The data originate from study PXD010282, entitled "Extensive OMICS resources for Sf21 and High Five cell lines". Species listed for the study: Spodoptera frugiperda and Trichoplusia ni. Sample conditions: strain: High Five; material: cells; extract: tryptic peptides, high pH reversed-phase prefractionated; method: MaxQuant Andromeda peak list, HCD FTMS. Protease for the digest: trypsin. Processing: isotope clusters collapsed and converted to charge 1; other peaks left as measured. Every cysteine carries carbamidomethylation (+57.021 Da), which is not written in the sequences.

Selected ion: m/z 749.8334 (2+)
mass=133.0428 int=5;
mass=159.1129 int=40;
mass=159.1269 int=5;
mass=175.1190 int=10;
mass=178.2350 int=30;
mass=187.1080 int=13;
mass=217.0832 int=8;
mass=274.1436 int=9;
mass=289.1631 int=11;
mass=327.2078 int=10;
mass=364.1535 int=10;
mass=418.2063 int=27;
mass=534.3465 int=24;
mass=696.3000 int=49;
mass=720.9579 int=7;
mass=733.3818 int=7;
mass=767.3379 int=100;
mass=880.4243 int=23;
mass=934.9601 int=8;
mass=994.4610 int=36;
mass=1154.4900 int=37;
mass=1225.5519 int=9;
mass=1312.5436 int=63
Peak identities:
133.0428,immonium C(cam)
159.1129,a2
175.1190,y1
187.1080,b2
274.1436,b3
289.1631,y2
418.2063,y3
696.3000,y5
767.3379,y6
880.4243,y7
994.4610,y8
1154.4900,y9
1312.5436,y11
Interpretation: SVSACNLAYDENR
How sure: 0.99
Mods: only the fixed ones; Calculated mass: 1497.6518 Da; Mass error: +0.3 ppm; Matched intensity: 78%; Protein: Multiple C2 and transmembrane domain-containing protein-like isoform X5 (LOC113495577, A0A7E5VPE0); Residues: 107-119; Protein's organism: Trichoplusia ni